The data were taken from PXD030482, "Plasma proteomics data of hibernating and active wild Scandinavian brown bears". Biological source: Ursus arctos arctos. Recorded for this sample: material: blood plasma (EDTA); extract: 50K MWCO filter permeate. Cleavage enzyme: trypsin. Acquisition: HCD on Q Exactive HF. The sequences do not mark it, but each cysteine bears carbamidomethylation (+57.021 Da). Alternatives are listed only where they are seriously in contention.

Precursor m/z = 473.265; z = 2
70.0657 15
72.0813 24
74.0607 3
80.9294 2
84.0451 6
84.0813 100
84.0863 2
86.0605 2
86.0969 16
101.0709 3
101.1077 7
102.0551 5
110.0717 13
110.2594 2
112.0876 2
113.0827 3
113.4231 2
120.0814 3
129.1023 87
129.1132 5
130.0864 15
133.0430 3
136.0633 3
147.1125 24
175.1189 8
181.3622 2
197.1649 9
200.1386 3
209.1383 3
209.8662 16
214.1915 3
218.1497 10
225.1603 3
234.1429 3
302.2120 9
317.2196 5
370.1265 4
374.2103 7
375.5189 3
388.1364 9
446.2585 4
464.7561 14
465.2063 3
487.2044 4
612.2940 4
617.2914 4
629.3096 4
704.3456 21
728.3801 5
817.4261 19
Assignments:
* 147.1125 = y(1)
* 218.1497 = y(2)
* 317.2196 = y(3)
* 446.2585 = y(4)
* 704.3456 = y(6)
* 817.4261 = y(7)
* 629.3096 = b(5)
* 728.3801 = b(6)
* 129.1023 = y(1)-H2O
* 130.0864 = y(1)-NH3
* 200.1386 = y(2)-H2O
* 225.1603 = b(2)-NH3
* 612.2940 = b(5)-NH3
* 101.1077 = a(1)
* 214.1915 = a(2)
* 464.7561 = precursor-NH3(2+)
* 370.1265 = internal EEE-H2O
* 388.1364 = internal EEE
* 487.2044 = internal EEEV
* 72.0813 = immonium V
* 84.0451 = immonium E-H2O
* 84.0813 = immonium K-NH3
* 86.0969 = immonium L/I
* 102.0551 = immonium E
What it could be: {"KIEEEVAK": "almost certain"}
Cleavages seen: 6 of 7; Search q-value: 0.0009; Precursor neutral mass: 944.515 Da